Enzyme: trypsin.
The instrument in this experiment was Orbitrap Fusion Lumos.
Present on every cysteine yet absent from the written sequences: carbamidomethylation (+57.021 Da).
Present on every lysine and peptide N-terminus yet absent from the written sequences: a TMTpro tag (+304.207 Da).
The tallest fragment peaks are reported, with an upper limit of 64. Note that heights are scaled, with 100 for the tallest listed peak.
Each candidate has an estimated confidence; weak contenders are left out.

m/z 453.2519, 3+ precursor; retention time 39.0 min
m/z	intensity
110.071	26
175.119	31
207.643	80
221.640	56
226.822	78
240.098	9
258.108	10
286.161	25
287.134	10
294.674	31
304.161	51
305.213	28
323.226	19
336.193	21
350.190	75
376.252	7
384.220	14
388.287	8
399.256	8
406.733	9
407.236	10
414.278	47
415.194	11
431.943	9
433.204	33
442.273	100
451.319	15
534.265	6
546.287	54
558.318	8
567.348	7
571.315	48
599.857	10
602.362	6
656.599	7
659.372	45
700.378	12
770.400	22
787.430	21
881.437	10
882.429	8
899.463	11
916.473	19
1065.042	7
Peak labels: y1 at 175.119 | y2 at 304.161 | y3 at 433.204 | y4 at 546.287 | y5 at 659.372 | y6 at 787.430 | y7 at 916.473 | b1 at 442.273 | b1^2 at 221.640 | b2 at 571.315 | b2^2 at 286.161 | b3^2 at 350.190 | b4^2 at 406.733 | y2-NH3 at 287.134 | y3-H2O at 415.194 | y6-NH3 at 770.400 | a1 at 414.278 | internal EQ-H2O at 240.098 | internal EQ at 258.108 | H immonium at 110.071 | whole tag at 305.213 | b4^2 isotope at 407.236
Putative peptide: HEQLLQ[+0.9840]ER, probability 0.99
Error: +1.2 ppm | Share of listed intensity explained: 66% | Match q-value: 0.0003 | Neutral mass: 1356.734 Da